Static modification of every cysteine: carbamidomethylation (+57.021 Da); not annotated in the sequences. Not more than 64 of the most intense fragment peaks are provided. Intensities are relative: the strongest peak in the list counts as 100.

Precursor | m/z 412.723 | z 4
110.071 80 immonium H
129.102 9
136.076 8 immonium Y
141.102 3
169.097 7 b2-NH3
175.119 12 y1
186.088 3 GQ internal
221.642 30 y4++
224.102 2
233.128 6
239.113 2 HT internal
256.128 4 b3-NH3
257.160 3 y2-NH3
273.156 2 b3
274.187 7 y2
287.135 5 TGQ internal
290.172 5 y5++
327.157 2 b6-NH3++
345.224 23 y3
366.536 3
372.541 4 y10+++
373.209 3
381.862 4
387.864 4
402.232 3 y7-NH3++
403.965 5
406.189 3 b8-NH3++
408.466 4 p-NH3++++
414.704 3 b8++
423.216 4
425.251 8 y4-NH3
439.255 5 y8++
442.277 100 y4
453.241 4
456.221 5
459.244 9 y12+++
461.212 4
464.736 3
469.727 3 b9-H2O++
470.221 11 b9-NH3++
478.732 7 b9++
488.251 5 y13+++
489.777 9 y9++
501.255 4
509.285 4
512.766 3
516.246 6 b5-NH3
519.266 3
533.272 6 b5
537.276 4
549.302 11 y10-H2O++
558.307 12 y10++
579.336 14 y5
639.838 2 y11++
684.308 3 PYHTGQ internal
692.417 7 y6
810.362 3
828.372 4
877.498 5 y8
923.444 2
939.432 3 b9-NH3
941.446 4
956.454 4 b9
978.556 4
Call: KGSPYHTGQLHPAVR [99%]
Formula: C73H114N24O20
Matched intensity: 83%
Neutral mass: 1646.863 Da
Stretches of unproven order: K1-G2

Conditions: Experimental condition: run type: standard. Fragmentation by HCD. The sample consists of synthetic peptides.